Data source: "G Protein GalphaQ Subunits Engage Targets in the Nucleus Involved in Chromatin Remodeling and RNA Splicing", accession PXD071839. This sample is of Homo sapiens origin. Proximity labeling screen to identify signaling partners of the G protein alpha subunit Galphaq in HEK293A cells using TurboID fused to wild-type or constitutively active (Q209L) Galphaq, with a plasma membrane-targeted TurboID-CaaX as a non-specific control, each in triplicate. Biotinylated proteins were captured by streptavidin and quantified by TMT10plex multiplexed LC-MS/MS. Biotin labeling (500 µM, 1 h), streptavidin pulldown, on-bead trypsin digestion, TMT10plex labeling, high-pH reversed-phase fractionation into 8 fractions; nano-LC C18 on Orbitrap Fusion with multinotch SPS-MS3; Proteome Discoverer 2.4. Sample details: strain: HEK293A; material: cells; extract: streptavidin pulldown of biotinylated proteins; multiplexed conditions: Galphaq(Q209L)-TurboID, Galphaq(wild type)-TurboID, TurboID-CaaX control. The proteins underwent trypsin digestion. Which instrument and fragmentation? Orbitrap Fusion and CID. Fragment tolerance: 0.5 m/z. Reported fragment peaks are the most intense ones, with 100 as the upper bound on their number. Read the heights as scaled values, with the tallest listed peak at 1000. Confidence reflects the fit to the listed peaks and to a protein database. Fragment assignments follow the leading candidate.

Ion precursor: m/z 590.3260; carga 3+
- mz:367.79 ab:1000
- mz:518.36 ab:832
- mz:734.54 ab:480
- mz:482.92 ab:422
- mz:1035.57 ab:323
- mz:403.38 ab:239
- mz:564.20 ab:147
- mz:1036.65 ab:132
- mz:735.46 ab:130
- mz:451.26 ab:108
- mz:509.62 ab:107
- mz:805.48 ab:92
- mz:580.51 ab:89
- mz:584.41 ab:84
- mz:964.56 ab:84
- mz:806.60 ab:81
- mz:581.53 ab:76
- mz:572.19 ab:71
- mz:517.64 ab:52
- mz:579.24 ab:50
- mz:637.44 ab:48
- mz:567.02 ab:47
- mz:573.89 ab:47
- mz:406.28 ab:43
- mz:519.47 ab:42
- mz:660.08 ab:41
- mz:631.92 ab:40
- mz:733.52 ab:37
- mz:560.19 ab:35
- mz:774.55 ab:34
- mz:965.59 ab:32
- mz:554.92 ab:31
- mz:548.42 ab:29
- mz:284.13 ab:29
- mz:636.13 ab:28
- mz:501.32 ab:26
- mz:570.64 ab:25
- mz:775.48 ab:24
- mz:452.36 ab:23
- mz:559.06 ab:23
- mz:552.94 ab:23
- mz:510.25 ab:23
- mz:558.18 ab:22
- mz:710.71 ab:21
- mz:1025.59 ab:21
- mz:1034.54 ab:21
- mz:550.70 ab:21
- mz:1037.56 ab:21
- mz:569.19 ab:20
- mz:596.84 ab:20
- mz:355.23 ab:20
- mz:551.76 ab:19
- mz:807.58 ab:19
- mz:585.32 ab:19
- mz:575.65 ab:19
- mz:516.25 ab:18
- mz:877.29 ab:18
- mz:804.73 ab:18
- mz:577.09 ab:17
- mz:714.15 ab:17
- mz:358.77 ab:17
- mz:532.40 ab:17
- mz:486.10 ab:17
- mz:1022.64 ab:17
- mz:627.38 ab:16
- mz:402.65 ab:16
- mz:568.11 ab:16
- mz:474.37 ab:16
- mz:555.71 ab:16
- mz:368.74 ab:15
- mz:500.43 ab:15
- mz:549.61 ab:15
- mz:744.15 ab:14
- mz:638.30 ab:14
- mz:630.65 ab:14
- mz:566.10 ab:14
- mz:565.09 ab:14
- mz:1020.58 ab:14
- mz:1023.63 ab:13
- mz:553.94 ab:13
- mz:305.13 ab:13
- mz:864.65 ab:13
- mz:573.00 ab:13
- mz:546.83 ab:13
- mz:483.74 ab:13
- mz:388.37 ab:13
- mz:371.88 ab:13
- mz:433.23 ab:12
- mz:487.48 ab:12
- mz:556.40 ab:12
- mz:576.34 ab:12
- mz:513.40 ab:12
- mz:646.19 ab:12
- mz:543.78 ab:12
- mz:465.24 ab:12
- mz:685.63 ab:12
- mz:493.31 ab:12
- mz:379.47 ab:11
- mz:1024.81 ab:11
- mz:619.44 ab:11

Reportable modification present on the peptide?
Yes. Present: a TMTpro tag on the N-terminus and a TMTpro tag on K12.

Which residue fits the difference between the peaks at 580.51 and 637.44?
Observed difference: 56.93. Matching residue: glycine (G). Residue mass: 57.02.

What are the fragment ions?
367.79,y4^2
403.38,y5^2
451.26,y1
452.36,y1 13C
482.92,b7^2
509.62,y7^2 or b8-18^2
518.36,b8^2
567.02,b9^2
580.51,y2
584.41,prec-18^3
637.44,y3
638.30,y3 13C
660.08,b11^2
733.52,b5-18
734.54,y4
735.46,y4 13C
805.48,y5
964.56,b7
965.59,b7 13C
1035.57,b8
1036.65,b8 13C

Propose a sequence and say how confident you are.
[TMTpro]-SQGSSNVAPGEK[TMTpro] (very high, 99%)